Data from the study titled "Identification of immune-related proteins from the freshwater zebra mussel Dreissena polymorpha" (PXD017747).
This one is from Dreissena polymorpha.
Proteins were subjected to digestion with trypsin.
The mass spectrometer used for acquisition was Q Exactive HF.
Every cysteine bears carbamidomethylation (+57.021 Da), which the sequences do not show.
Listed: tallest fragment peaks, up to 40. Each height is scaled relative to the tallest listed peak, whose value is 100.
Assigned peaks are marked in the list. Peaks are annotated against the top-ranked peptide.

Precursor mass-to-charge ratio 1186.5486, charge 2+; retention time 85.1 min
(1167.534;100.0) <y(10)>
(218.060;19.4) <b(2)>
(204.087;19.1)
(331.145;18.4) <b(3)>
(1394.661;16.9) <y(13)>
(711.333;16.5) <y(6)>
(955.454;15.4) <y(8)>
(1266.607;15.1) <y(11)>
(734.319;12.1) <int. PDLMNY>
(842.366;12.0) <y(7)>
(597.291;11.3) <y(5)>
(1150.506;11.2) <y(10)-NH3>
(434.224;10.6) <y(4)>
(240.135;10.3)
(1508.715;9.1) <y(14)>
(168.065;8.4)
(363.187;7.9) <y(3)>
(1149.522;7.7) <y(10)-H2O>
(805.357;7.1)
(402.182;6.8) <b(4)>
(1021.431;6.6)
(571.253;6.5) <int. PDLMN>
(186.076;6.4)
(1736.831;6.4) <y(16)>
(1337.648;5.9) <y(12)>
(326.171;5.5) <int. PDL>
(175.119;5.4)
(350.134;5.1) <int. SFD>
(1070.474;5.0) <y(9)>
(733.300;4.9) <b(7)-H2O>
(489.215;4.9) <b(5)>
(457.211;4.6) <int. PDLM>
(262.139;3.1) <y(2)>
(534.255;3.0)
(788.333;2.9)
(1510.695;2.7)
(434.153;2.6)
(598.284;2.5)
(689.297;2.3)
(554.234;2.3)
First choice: GCLASFDLNGAVPDLMNYATDK - 0.99
Mods: only the fixed ones; Calculated mass: 2371.0824 Da; Precursor error: +0.1 ppm; Explained intensity: 81%; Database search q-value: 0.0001; Organism: Dreissena polymorpha; Order taken from the database: G1-C2, D7-L8, D21-K22